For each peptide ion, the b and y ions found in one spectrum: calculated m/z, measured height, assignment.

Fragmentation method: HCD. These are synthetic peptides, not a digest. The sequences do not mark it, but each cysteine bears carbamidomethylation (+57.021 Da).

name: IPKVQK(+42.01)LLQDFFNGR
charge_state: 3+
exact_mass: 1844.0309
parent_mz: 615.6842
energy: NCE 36
msms:
  640.320: 100  # y5
  755.347: 99  # y6
  883.406: 91  # y7
  736.472: 53  # b6
  493.252: 46  # y4
  849.556: 46  # b7
  996.490: 41  # y8
  346.183: 21  # y3
  368.739: 19  # b6++
  1109.574: 14  # y9
  425.281: 13  # b7++
  566.366: 12  # b5
  232.140: 11  # y2
  175.119: 9  # y1
  962.640: 9  # b8
  438.307: 8  # b4
  1279.679: 8  # y10
  339.239: 6  # b3
  1506.806: 6  # y12
  211.144: 5  # b2
  481.823: 2  # b8++
  817.954: 2  # y13++
  1407.738: 2  # y11

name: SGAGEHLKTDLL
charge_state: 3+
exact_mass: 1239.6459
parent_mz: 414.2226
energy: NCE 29
msms:
  132.102: 100  # y1
  577.314: 87  # y11++
  145.061: 74  # b2
  548.803: 43  # y10++
  513.285: 37  # y9++
  420.253: 30  # y7++
  498.741: 28  # b10++
  245.186: 25  # y2
  589.356: 23  # y5
  702.440: 15  # y6
  839.499: 14  # y7
  216.098: 11  # b3
  539.221: 8  # b6
  652.305: 8  # b7
  996.474: 8  # b10
  390.704: 6  # b8++
  461.261: 6  # y4
  555.283: 6  # b11++
  441.227: 4  # b9++
  881.448: 4  # b9

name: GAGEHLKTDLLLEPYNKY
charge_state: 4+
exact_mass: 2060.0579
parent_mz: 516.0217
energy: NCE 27
msms:
  342.671: 100  # y5++
  568.309: 96  # b11++
  684.335: 72  # y5
  624.851: 51  # b12++
  511.767: 35  # b10++
  689.372: 16  # b13++
  424.219: 14  # y3
  182.081: 13  # y1
  587.282: 13  # y4
  310.176: 6  # y2
  565.273: 5  # b6
  455.225: 4  # b9++
  813.378: 4  # y6
  1022.527: 4  # b10
  1135.611: 4  # b11
  129.066: 3  # b2
  693.368: 3  # b7
  909.442: 3  # b9
  407.193: 2  # y6++
  452.189: 2  # b5
  737.899: 1  # b14++
  794.416: 1  # b8
  926.462: 1  # y7

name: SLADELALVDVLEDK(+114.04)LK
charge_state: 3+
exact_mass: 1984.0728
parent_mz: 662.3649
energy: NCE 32
msms:
  1073.584: 100  # y8
  859.488: 87  # y6
  201.123: 84  # b2
  746.404: 84  # y5
  1172.652: 62  # y9
  617.362: 42  # y4
  1285.736: 32  # y10
  700.351: 27  # b7
  958.557: 27  # y7
  502.335: 21  # y3
  1356.773: 21  # y11
  813.435: 18  # b8
  272.160: 12  # b3
  629.314: 10  # b6
  1027.531: 10  # b10
  147.113: 8  # y1
  260.197: 8  # y2
  516.230: 7  # b5
  430.248: 6  # y6++
  912.504: 5  # b9
  586.830: 4  # y9++
  678.890: 4  # y11++
  892.986: 4  # y15++
  479.782: 3  # y7++
  643.372: 3  # y10++
  537.295: 2  # y8++
  735.432: 2  # y12++
  857.467: 2  # y14++
  1469.857: 2  # y12

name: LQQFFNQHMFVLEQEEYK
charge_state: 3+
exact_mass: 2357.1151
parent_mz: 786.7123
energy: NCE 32
msms:
  242.150: 100  # b2
  938.447: 55  # y7
  310.176: 42  # y2
  1184.583: 41  # y9
  994.964: 36  # y15++
  147.113: 34  # y1
  921.430: 34  # y14++
  825.362: 30  # y6
  696.320: 29  # y5
  1037.515: 28  # y8
  370.208: 27  # b3
  1058.994: 24  # y16++
  1315.624: 23  # y10
  568.261: 14  # y4
  726.845: 14  # y11++
  847.896: 12  # y13++
  1452.683: 8  # y11
  439.219: 6  # y3

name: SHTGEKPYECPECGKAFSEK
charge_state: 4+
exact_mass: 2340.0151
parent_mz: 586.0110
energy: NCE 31
msms:
  225.098: 100  # b2
  706.315: 93  # y18+++
  576.771: 54  # y10++
  851.366: 46  # y14++
  147.113: 34  # y1
  567.913: 32  # y14+++
  672.633: 32  # y17+++
  581.293: 29  # y5
  595.251: 27  # b10++
  656.787: 22  # y11++
  326.146: 17  # b3
  463.724: 17  # y8++
  510.256: 15  # y4
  721.308: 15  # y12++
  766.409: 15  # y7
  926.440: 15  # y8
  1152.535: 15  # y10
  512.210: 12  # b5
  708.298: 12  # b12++
  363.187: 10  # y3
  515.235: 10  # b9++
  610.611: 10  # y15+++
  802.840: 10  # y13++
  611.263: 7  # b16+++
  640.305: 7  # b6
  732.310: 7  # b19+++
  276.155: 5  # y2
  355.198: 5  # y6++
  528.245: 5  # y9++
  369.182: 2  # b7++
  383.708: 2  # y7++
  450.714: 2  # b8++
  643.777: 2  # b11++
  915.413: 2  # y15++
  916.391: 2  # b16++
  1189.494: 2  # b10
  1312.566: 2  # y11

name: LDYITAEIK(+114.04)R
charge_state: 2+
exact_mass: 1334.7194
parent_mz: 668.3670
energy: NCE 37
msms:
  831.468: 100  # y6
  730.421: 33  # y5
  944.552: 24  # y7
  229.118: 22  # b2
  392.182: 19  # b3
  659.383: 17  # y4
  175.119: 15  # y1
  530.341: 14  # y3
  1107.616: 10  # y8
  417.257: 6  # y2
  1222.643: 6  # y9

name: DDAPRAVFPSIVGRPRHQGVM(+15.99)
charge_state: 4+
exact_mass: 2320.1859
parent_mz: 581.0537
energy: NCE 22
msms:
  725.391: 100  # y13++
  483.930: 89  # y13+++
  576.806: 63  # y10++
  872.426: 34  # b8
  674.039: 26  # y18+++
  676.864: 26  # y12++
  697.718: 17  # y19+++
  436.717: 14  # b8++
  166.053: 11  # y1
  532.952: 11  # y14+++
  633.348: 11  # y11++
  719.387: 11  # b20+++
  231.061: 9  # b2
  363.182: 9  # b7++
  527.272: 6  # y9++
  798.925: 6  # y14++
  302.098: 3  # b3
  485.243: 3  # b9++

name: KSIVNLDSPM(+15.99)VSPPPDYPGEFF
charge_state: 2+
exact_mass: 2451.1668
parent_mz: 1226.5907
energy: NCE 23
msms:
  1165.520: 100  # y10
  596.271: 66  # y5
  1287.661: 61  # b12
  759.335: 22  # y6
  1144.051: 22  # b21++
  1200.629: 20  # b11
  857.473: 17  # b8
  1070.517: 17  # b20++
  770.441: 15  # b7
  1068.467: 15  # y9
  1252.552: 15  # y11
  655.414: 7  # b6
  971.415: 7  # y8
  428.287: 5  # b4
  928.959: 5  # b17++
  1005.996: 2  # b19++
  1384.714: 2  # b13

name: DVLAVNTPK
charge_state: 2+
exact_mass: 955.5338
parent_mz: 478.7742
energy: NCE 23
msms:
  742.446: 100  # y7
  629.362: 79  # y6
  215.103: 69  # b2
  371.727: 47  # y7++
  558.325: 42  # y5
  328.187: 29  # b3
  399.224: 14  # b4
  459.256: 13  # y4
  244.166: 5  # y2
  345.213: 3  # y3
  147.113: 2  # y1
  498.292: 2  # b5
  612.335: 2  # b6